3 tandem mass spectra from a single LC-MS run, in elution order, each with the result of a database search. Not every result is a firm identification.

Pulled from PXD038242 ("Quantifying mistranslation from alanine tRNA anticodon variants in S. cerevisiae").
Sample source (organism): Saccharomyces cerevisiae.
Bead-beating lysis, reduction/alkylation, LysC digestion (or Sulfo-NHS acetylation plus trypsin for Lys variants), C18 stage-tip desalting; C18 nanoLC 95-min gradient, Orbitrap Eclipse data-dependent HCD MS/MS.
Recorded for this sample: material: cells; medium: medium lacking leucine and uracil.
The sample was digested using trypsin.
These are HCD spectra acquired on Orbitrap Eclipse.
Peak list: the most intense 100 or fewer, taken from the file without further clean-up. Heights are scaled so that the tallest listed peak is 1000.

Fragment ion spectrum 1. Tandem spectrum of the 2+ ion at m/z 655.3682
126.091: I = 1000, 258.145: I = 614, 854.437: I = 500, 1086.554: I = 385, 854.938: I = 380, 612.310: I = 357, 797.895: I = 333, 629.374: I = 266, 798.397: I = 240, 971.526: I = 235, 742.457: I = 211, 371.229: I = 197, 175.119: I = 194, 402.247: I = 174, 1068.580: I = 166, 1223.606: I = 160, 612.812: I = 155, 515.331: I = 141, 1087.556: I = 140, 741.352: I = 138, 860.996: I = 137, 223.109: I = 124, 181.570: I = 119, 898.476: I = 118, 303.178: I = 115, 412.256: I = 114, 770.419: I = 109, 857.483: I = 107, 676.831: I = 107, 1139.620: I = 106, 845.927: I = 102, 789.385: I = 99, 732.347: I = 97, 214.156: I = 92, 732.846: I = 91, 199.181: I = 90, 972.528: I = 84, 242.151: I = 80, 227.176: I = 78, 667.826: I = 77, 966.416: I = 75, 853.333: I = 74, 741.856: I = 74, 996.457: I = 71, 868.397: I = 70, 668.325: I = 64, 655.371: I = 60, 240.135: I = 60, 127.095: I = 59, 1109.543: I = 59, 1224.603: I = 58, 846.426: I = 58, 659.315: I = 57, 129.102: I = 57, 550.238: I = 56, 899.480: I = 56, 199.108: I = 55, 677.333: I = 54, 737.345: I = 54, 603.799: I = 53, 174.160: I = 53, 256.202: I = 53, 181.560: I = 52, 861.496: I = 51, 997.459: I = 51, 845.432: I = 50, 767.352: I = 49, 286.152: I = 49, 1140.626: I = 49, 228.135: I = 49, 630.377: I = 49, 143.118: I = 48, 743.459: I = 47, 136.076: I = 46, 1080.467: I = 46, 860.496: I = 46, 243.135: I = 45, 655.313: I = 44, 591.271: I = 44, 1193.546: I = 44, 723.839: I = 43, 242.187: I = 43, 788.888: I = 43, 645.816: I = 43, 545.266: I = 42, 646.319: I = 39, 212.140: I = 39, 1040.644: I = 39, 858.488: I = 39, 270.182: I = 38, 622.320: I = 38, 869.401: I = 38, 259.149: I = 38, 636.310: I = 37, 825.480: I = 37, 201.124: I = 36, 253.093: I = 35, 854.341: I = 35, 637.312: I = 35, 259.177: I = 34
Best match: unassigned
Neutral mass: 1308.722 Da

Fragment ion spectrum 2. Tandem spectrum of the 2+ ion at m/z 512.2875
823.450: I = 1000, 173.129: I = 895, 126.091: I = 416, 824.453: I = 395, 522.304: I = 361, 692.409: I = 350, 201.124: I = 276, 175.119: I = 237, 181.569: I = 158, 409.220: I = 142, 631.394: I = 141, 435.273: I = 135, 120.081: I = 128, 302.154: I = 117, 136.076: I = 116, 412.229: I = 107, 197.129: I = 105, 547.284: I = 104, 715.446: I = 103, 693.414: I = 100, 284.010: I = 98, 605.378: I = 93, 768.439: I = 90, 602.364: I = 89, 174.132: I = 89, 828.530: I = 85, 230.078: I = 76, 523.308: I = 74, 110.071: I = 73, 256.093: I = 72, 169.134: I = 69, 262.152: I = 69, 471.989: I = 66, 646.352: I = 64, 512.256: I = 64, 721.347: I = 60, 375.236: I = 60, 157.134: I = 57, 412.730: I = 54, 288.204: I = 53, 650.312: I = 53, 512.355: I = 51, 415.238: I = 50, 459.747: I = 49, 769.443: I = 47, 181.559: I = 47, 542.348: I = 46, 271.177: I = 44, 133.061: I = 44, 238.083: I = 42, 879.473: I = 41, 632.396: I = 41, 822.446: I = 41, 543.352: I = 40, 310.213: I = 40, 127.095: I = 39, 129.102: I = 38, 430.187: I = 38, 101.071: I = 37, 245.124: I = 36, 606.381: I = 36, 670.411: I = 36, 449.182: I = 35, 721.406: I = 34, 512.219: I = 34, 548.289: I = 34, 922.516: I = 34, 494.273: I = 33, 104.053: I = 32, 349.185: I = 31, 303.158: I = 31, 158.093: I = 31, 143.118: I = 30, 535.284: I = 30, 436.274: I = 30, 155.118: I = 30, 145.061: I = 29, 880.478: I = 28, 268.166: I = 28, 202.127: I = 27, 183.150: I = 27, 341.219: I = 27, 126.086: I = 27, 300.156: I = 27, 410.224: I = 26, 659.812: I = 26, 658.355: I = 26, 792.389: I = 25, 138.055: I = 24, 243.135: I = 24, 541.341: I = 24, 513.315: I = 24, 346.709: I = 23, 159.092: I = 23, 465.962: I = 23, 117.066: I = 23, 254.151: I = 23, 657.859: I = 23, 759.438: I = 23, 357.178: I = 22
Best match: TVMK(ac)LFSR 0.98
Neutral mass: 1022.560 Da
Labelled peaks: Imm-M at 104.05; Imm-F at 120.08; Imm-K(ac)-NH3 at 126.09; Imm-K(ac)-NH3 M+1 at 127.10; Imm-K(ac) at 143.12; y1-NH3 at 158.09; a2 at 173.13; a2 M+1 at 174.13; y1 at 175.12; b2 at 201.12; b2 M+1 at 202.13; y2-NH3 at 245.12; y2 at 262.15; int. MK(ac) at 302.15; int. MK(ac) M+1 at 303.16; y5^2 at 346.71; y3 at 409.22; y3 M+1 at 410.22; y6^2 at 412.23; y6^2 M+1 at 412.73; int. MK(ac)L at 415.24; y4 at 522.30; y4 M+1 at 523.31; y5 at 692.41; y5 M+1 at 693.41; y6 at 823.45; y6 M+1 at 824.45; y7 at 922.52

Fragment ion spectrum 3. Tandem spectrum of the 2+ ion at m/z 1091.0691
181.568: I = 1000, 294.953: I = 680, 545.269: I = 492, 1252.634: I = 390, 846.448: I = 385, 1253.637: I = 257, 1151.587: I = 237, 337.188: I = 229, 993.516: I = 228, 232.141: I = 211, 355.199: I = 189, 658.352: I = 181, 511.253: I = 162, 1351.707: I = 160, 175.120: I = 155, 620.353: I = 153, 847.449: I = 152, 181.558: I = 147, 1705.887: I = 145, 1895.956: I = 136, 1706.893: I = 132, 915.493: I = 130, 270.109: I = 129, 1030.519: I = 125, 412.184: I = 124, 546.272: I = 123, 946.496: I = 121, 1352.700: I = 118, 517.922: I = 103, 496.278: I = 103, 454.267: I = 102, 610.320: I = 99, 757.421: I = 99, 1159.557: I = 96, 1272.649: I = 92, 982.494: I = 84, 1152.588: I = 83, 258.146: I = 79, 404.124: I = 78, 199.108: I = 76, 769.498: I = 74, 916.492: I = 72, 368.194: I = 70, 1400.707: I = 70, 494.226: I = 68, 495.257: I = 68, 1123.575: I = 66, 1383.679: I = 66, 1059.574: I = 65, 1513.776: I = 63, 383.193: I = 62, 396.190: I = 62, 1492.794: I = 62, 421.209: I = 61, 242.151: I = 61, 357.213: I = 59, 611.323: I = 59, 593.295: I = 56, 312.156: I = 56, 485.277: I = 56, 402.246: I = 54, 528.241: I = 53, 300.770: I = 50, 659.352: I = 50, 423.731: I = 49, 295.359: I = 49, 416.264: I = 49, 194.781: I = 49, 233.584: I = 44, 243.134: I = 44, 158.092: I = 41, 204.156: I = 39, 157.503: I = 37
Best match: no confident match
Neutral mass: 2180.124 Da